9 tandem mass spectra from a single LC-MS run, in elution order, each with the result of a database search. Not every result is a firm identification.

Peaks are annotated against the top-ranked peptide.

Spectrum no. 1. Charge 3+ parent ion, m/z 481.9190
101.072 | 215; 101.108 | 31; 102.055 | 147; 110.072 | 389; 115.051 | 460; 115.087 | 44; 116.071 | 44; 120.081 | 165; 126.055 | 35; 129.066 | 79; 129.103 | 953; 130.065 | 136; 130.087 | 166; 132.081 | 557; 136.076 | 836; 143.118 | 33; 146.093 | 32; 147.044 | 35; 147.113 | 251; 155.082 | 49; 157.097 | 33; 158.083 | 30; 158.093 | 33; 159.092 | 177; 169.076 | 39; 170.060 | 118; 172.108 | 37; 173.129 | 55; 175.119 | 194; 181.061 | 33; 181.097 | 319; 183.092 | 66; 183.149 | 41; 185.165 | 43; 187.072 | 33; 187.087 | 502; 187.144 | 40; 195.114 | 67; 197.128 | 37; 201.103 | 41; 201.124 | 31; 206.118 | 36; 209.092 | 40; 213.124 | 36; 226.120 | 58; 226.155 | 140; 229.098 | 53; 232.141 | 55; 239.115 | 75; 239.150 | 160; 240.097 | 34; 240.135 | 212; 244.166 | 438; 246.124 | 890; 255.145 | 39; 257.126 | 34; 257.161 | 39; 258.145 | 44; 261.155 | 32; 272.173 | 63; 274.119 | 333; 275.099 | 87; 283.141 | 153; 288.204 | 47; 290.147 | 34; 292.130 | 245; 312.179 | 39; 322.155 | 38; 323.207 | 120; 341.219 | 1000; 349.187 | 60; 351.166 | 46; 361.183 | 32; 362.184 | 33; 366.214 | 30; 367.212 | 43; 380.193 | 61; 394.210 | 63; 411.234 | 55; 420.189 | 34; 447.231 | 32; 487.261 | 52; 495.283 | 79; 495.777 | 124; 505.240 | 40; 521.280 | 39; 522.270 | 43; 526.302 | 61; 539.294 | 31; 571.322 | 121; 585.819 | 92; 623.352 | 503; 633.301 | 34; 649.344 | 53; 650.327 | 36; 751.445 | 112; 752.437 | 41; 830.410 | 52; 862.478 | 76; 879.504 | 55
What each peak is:
147.11	y(1)+ +K
244.17	y(2)+ +P
341.22	y(3)+ +P
526.30	y(5)+ +GQ
623.35	y(6)+ +P
312.18	y(6)++
751.45	y(7)+ +K
879.50	y(8)+ +Q
585.82	y(10)++ +YQ
274.12	b(2)+ +SW
129.10	y(1)-H2O+
130.09	y(1)-NH3+
226.16	y(2)-H2O+
323.21	y(3)-H2O+
862.48	y(8)-NH3+
495.78	y(9)-NH3++
246.12	a(2)+
283.14	PGQ internal
380.19	PGQP internal
411.23	QKPG internal
420.19	YQQ internal
101.07	imm Q
101.11	imm K
136.08	imm Y
159.09	imm W
Sequences that fit:
1) SWYQQKPGQPPK, probability 99%
Mods: none; Explained intensity: 52%; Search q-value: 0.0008; Specificity: one end was not made by the enzyme

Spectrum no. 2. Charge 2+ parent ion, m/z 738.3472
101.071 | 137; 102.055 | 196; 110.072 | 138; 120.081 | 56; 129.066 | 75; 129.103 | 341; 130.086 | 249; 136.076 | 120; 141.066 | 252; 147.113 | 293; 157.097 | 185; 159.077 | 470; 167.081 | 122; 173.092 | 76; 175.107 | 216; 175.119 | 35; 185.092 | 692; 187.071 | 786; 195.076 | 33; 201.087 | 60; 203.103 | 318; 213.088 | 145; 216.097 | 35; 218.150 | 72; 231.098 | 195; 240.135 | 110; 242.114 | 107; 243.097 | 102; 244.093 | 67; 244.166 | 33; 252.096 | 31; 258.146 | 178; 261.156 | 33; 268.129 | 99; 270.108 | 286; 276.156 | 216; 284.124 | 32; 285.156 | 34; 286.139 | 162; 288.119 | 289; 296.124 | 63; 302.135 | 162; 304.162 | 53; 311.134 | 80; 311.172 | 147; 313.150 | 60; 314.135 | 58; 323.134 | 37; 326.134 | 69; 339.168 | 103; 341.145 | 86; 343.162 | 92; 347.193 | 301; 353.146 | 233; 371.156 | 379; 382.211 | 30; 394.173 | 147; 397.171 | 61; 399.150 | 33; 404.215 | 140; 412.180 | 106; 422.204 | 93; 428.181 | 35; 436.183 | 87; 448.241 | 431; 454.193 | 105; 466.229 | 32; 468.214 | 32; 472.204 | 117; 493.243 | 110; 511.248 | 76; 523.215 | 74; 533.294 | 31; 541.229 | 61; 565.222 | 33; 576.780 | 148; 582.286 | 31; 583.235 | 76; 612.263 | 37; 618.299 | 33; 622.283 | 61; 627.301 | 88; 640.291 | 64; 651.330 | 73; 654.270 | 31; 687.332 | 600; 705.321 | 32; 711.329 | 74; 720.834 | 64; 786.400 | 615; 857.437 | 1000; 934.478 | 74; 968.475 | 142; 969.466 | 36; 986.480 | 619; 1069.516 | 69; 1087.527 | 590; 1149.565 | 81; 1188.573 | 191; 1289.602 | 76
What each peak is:
147.11	y(1)+ +K
276.16	y(2)+ +E
347.19	y(3)+ +A
448.24	y(4)+ +T
687.33	y(7)+ +D(-h2o)AA
786.40	y(8)+ +V
857.44	y(9)+ +A
986.48	y(10)+ +E
1087.53	y(11)+ +T
1188.57	y(12)+ +T
187.07	b(2)+ +GE
288.12	b(3)+ +T
129.10	y(1)-H2O+
130.09	y(1)-NH3+
258.15	y(2)-H2O+
968.48	y(10)-H2O+
1069.52	y(11)-H2O+
270.11	b(3)-H2O+
371.16	b(4)-H2O+
472.20	b(5)-H2O+
159.08	a(2)+
173.09	AT internal
175.11	TT-CO internal
185.09	TT-H2O internal
201.09	EA internal
203.10	TT internal
213.09	ET-H2O internal
231.10	ET internal
268.13	AVD(-h2o) internal
284.12	TEA-H2O internal
302.14	TEA internal
339.17	AVD(-h2o)A internal
341.15	D(-h2o)AAT internal
397.17	EAVD(-h2o) internal
102.06	imm E
Sequences that fit:
1) GETTTEAVD(-h2o)AATAEK, probability 85%
Mods: dehydration on D9; Explained intensity: 67%; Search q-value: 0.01

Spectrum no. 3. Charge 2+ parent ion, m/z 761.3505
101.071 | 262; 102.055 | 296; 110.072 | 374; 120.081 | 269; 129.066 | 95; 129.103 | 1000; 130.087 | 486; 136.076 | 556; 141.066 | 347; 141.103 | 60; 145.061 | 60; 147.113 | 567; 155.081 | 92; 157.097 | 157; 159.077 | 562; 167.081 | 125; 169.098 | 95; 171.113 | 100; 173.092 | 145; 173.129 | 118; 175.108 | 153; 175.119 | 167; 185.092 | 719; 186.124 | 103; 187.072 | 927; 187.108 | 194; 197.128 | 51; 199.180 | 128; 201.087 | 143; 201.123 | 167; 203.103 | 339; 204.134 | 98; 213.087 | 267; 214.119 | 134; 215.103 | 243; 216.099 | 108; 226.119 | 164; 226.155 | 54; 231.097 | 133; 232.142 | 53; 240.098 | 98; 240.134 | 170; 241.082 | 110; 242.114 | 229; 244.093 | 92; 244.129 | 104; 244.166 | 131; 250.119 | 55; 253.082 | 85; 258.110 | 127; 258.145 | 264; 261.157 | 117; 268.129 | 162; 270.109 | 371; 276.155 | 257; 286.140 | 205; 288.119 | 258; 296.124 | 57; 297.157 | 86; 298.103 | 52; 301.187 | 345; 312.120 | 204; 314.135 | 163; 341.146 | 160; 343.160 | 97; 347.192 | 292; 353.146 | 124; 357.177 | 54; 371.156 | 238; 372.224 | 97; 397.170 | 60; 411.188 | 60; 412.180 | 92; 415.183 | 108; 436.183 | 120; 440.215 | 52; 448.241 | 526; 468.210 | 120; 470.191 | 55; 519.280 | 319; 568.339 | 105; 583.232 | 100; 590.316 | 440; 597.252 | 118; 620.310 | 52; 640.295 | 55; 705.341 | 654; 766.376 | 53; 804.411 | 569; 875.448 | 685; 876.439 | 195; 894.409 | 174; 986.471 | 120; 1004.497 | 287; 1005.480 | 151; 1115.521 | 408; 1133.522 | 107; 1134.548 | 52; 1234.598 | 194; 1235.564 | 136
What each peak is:
147.11	y(1)+ +K
276.16	y(2)+ +E
347.19	y(3)+ +A
448.24	y(4)+ +T
519.28	y(5)+ +A
590.32	y(6)+ +A
705.34	y(7)+ +D
804.41	y(8)+ +V
875.45	y(9)+ +A
1004.50	y(10)+ +E
187.07	b(2)+ +GE
288.12	b(3)+ +T
129.10	y(1)-H2O+
130.09	y(1)-NH3+
258.15	y(2)-H2O+
986.47	y(10)-H2O+
1115.52	y(11)-H2O+
270.11	b(3)-H2O+
371.16	b(4)-H2O+
159.08	a(2)+
155.08	AT-H2O internal
171.11	AV internal
173.09	AT internal
175.11	TT-CO internal
185.09	TT-H2O internal
187.11	VD-CO internal
201.09	EA internal
203.10	TT internal
213.09	ET-H2O internal
215.10	VD internal
226.12	AAT-H2O internal
231.10	ET internal
244.13	AAT internal
258.11	DAA internal
286.14	AVD internal
357.18	AVDA internal
415.18	EAVD internal
102.06	imm E
Sequences that fit:
1) GETTT(fo)EAVDAATAEK, probability 90%
Mods: formylation on T5; Explained intensity: 61%; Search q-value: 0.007

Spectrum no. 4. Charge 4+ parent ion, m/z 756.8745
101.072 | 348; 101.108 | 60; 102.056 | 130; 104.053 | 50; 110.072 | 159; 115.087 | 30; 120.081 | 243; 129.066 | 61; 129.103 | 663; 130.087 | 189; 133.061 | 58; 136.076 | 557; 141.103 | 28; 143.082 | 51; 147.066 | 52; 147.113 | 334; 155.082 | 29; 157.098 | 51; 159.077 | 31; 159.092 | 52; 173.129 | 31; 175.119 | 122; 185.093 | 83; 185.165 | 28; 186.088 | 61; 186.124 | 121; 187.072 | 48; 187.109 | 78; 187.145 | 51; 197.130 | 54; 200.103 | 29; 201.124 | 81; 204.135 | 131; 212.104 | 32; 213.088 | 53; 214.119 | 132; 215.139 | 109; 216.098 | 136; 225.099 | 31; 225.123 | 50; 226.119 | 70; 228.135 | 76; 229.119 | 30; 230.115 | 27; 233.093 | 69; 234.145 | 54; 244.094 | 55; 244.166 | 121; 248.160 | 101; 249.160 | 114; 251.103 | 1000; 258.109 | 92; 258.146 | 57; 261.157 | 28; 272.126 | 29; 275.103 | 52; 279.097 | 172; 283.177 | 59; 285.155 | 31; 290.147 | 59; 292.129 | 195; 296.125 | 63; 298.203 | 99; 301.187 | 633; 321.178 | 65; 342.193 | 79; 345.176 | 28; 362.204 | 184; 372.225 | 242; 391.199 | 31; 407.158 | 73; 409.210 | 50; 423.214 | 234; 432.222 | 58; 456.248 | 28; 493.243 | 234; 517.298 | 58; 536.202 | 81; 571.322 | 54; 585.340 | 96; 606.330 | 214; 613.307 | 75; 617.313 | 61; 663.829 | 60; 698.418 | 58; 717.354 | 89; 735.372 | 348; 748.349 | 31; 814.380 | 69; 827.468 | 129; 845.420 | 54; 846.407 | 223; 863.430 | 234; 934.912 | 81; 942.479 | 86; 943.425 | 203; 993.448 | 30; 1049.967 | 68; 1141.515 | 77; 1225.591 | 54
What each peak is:
147.11	y(1)+ +K
204.14	y(2)+ +G
301.19	y(3)+ +P
372.23	y(4)+ +A
585.34	y(6)+ +NV
698.42	y(7)+ +I
827.47	y(8)+ +E
1225.59	b(10)+
613.31	b(10)++
409.21	b(10)+++
663.83	b(11)++ +T
943.43	b(17)++
1049.97	b(19)++ +VN
129.10	y(1)-H2O+
130.09	y(1)-NH3+
186.12	y(2)-H2O+
187.11	y(2)-NH3+
283.18	y(3)-H2O+
226.12	b(2)-NH3+
934.91	b(17)-NH3++
101.11	a(1)+
272.13	GDV internal
285.16	NVA internal
456.25	NVEI internal
101.07	imm Q
102.06	imm E
104.05	imm M
110.07	imm H
Sequences that fit:
1) KNHKEEMSQLTGQN(deam)SGDVNVEINVAPGK, probability 75%
2) KNHKEEMSQLTGQ(deam)NSGDVNVEINVAPGK, probability 10%
The peaks do not settle the modification site.

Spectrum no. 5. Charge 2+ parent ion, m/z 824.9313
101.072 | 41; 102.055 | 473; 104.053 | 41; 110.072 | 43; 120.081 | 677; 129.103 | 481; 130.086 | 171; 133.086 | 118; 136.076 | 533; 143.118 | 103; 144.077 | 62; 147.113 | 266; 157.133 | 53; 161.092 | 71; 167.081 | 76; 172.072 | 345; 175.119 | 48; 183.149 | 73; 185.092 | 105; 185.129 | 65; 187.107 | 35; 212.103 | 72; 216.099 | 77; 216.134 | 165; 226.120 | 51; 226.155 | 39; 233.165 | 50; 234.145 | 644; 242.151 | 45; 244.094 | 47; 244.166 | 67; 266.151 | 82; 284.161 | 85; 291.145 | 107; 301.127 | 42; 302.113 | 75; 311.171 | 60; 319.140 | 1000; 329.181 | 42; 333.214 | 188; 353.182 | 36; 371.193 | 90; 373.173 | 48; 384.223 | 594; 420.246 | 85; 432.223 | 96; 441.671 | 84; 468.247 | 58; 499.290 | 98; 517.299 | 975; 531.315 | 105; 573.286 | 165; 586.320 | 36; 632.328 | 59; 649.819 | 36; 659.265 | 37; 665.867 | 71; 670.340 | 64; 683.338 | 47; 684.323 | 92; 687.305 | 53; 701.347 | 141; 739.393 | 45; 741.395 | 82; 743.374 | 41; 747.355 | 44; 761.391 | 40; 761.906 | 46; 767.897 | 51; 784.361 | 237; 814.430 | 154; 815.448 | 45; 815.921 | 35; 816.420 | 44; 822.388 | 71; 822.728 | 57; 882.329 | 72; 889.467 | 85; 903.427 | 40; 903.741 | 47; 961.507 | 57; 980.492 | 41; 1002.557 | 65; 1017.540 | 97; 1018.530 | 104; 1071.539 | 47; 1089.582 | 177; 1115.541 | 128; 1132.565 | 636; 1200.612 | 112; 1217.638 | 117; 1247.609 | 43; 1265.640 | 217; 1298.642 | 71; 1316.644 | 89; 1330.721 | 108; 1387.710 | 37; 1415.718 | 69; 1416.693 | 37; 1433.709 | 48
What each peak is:
147.11	y(1)+ +K
234.15	y(2)+ +S
333.21	y(3)+ +V
420.25	y(4)+ +S
517.30	y(5)+ +P
632.33	y(6)+ +D
747.36	y(7)+ +D
889.47	y(8)+ +K(me)
1002.56	y(9)+ +L
1089.58	y(10)+ +S
1217.64	y(11)+ +Q
1330.72	y(12)+ +I
665.87	y(12)++
739.39	y(13)++ +F
172.07	b(2)+ +NG
319.14	b(3)+ +F
432.22	b(4)+ +I
1017.54	b(9)+
1132.57	b(10)+ +D
1316.64	b(12)+ +PS
1415.72	b(13)+ +V
129.10	y(1)-H2O+
130.09	y(1)-NH3+
216.13	y(2)-H2O+
499.29	y(5)-H2O+
1200.61	y(11)-NH3+
301.13	b(3)-H2O+
302.11	b(3)-NH3+
743.37	b(7)-NH3+
1115.54	b(10)-NH3+
1298.64	b(12)-H2O+
649.82	b(12)-H2O++
144.08	a(2)+
291.15	a(3)+
815.92	parent-H2O++
816.42	parent-NH3++
167.08	PS-H2O internal
185.09	PS internal
187.11	SV internal
216.10	QS internal
242.15	IQ internal
266.15	PSV-H2O internal
284.16	PSV internal
311.17	IQS-H2O internal
329.18	IQS internal
371.19	PSVS internal
373.17	K(me)DD internal
101.07	imm Q
120.08	imm F
Sequences that fit:
1) NGFIQSLK(me)DDPSVSK, probability 85%
2) NGFIQSLKD(me)DPSVSK, probability 5%
The peaks do not settle the modification site.
Mods: methylation on K8; Explained intensity: 63%; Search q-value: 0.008

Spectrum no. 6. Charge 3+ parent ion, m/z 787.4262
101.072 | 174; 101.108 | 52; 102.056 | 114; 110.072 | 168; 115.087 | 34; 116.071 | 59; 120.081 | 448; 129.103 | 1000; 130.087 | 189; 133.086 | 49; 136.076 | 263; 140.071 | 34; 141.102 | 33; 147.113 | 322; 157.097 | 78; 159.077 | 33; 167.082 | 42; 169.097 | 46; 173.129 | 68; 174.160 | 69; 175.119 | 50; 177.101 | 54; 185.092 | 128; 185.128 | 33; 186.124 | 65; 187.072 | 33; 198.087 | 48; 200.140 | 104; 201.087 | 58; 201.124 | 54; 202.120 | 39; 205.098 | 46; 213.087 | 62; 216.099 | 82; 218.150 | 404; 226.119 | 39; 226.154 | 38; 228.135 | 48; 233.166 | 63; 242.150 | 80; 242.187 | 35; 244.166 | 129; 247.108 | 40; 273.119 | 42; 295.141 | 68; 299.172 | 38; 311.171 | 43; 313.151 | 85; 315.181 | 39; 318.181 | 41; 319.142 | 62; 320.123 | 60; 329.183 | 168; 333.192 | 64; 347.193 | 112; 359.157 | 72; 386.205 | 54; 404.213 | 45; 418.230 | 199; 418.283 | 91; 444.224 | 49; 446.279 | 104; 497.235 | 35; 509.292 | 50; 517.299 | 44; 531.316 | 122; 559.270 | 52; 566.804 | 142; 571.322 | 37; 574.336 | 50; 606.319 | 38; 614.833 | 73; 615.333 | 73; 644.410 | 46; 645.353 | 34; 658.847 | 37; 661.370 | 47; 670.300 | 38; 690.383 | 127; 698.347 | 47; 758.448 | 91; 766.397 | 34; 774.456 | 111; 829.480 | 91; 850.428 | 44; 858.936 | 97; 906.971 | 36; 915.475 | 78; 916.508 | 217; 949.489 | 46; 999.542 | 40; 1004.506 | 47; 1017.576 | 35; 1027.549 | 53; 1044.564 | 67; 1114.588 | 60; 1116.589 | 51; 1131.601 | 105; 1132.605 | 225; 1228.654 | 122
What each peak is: no ion series assigned
Sequences that fit: unidentified

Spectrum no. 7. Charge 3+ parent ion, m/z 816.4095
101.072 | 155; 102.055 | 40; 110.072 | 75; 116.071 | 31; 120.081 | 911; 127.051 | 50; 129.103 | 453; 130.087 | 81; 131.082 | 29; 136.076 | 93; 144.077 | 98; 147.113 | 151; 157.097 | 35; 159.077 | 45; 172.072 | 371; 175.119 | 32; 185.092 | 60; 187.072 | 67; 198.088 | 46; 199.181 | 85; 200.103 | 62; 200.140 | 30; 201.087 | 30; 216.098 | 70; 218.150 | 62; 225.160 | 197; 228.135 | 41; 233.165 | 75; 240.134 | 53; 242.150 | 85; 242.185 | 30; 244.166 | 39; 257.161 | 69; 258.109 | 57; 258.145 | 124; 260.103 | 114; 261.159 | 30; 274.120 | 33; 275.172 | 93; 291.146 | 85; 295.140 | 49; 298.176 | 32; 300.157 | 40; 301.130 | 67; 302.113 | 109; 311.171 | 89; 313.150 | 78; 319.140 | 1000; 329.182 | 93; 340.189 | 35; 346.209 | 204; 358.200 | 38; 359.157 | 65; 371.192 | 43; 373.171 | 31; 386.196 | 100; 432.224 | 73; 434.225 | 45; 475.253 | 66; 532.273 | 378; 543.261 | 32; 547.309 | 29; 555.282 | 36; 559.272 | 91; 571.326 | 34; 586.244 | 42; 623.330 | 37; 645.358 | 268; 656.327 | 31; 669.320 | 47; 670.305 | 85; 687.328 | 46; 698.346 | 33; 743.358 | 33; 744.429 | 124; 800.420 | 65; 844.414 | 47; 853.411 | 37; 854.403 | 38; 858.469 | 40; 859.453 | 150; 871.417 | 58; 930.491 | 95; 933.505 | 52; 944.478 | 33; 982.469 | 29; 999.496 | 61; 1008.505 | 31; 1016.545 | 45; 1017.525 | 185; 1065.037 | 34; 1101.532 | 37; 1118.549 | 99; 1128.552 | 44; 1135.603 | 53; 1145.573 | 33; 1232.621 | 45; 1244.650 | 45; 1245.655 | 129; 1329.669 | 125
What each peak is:
147.11	y(1)+ +K
275.17	y(2)+ +Q
346.21	y(3)+ +A
475.25	y(4)+ +E
532.27	y(5)+ +G
645.36	y(6)+ +L
744.43	y(7)+ +V
859.45	y(8)+ +N(deam)
930.49	y(9)+ +A
1017.53	y(10)+ +S
1145.57	y(11)+ +Q
1232.62	y(12)+ +S
1329.67	y(13)+ +P
844.41	y(16)++ +KDD
944.48	y(18)++ +SL
1008.51	y(19)++ +Q
1065.04	y(20)++ +I
172.07	b(2)+ +NG
319.14	b(3)+ +F
432.22	b(4)+ +I
1118.55	b(10)+
129.10	y(1)-H2O+
130.09	y(1)-NH3+
257.16	y(2)-H2O+
258.15	y(2)-NH3+
329.18	y(3)-NH3+
1128.55	y(11)-NH3+
656.33	y(13)-H2O++
301.13	b(3)-H2O+
302.11	b(3)-NH3+
543.26	b(5)-NH3+
1101.53	b(10)-NH3+
144.08	a(2)+
291.15	a(3)+
131.08	SA-CO internal
157.10	PS-CO internal
159.08	SA internal
185.09	PS internal
187.07	AN(deam) internal
198.09	QS-H2O internal
200.10	AQ internal
201.09	EA internal
216.10	QS internal
233.17	FI-CO internal
242.15	IQ internal
242.19	LK internal
258.11	GEA internal
261.16	FI internal
295.14	PSQ-H2O internal
300.16	LGE internal
313.15	PSQ internal
359.16	KDD internal
371.19	LGEA internal
373.17	SAN(deam)V internal
586.24	PSQSAN(deam) internal
101.07	imm Q
102.06	imm E
120.08	imm F
Sequences that fit:
1) NGFIQSLKDDPSQSAN(deam)VLGEAQK, probability 99%
Mods: deamidation on N16; Explained intensity: 75%; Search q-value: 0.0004

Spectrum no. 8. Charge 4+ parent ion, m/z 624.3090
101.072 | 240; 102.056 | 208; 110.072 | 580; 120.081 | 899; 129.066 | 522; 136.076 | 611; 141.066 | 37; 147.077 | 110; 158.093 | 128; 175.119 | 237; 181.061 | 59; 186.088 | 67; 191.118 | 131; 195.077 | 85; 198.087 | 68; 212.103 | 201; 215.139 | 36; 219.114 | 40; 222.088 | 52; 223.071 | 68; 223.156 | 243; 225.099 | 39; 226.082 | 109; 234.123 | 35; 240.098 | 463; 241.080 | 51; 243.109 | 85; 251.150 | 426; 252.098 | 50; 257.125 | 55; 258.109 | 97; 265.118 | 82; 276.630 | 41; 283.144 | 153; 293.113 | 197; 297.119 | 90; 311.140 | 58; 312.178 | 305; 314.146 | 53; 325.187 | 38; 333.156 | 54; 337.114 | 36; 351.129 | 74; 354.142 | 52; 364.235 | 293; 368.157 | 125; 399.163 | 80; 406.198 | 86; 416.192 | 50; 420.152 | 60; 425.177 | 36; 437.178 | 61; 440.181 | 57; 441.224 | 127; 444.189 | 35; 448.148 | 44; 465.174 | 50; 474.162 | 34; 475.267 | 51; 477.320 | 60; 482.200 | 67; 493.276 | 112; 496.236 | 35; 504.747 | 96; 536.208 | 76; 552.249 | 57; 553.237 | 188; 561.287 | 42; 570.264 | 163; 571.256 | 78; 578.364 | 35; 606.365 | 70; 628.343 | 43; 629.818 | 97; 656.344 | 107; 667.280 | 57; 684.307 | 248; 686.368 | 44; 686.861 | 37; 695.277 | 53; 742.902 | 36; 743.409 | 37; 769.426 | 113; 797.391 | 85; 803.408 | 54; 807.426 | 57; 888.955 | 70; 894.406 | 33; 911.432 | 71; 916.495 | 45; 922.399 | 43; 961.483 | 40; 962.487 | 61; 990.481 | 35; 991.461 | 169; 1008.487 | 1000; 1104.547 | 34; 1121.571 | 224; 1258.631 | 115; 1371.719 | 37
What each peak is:
175.12	y(1)+ +R
684.31	y(5)+
797.39	y(6)+ +L
911.43	y(7)+ +N
1008.49	y(8)+ +P
504.75	y(8)++
1121.57	y(9)+ +L
561.29	y(9)++
1258.63	y(10)+ +H
629.82	y(10)++
1371.72	y(11)+ +L
686.37	y(11)++
742.90	y(12)++ +I
807.43	y(13)++ +E
888.96	y(14)++ +Y
962.49	y(15)++ +F
258.11	b(2)+ +EQ
571.26	b(5)+ +QNA
158.09	y(1)-NH3+
437.18	y(3)-NH3+
667.28	y(5)-NH3+
894.41	y(7)-NH3+
990.48	y(8)-H2O+
991.46	y(8)-NH3+
496.24	y(8)-NH3++
1104.55	y(9)-NH3+
240.10	b(2)-H2O+
241.08	b(2)-NH3+
368.16	b(3)-H2O+
482.20	b(4)-H2O+
553.24	b(5)-H2O+
102.06	a(1)+
186.09	NA internal
219.11	AF internal
243.11	QN internal
257.13	QQ internal
101.07	imm Q
110.07	imm H
120.08	imm F
136.08	imm Y
743.41	y(12)++ 13C
Sequences that fit:
1) EQQNAFYEILHLPNLTEEQR + a sodium ion in place of a proton (+21.982 Da) (site open), probability 90%

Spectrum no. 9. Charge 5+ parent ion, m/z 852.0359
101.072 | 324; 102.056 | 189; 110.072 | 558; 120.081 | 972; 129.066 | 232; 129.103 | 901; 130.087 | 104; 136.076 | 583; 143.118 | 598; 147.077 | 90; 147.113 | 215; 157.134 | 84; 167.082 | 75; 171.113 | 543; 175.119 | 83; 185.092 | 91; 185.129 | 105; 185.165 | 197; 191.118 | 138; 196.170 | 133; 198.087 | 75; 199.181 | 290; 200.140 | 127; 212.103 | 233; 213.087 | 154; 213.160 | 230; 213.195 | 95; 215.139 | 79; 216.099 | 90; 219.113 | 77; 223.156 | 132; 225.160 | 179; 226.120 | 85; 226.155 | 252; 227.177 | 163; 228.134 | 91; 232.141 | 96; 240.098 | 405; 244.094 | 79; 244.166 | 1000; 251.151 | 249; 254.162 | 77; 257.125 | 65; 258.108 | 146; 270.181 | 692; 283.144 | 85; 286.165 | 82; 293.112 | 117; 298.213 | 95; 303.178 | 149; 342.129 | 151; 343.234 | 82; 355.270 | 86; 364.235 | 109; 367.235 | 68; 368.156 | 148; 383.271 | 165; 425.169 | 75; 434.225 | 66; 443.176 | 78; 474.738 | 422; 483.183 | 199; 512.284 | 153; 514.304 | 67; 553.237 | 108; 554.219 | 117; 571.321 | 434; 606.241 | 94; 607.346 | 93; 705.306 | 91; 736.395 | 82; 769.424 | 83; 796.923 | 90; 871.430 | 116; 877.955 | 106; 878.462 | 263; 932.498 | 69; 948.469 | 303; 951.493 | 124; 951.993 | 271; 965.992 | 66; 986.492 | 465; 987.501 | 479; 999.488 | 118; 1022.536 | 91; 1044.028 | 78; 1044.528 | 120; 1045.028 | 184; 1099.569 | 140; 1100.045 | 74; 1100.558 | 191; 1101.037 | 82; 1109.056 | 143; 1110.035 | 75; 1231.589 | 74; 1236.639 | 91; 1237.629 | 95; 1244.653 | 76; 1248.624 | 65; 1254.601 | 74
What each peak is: no ion series assigned
Sequences that fit: no peptide assigned

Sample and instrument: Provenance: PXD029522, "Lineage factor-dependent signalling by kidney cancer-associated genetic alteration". The biological material was derived from Homo sapiens. RIME (rapid immunoprecipitation mass spectrometry of endogenous proteins) was used to define the chromatin-associated interactomes of the renal lineage factor PAX8 and the oncogenic factor HIF2A in the metastatic clear cell renal cell carcinoma line 786-M1A. Pull-downs with PAX8 or HIF2A antibodies were compared with rabbit IgG controls, four replicates each. The sample: material: cells; health: clear cell renal cell carcinoma; treatment: anti-HIF2A pull-down. Enzyme used for proteolysis: trypsin. MS/MS on Q Exactive, fragmentation by HCD.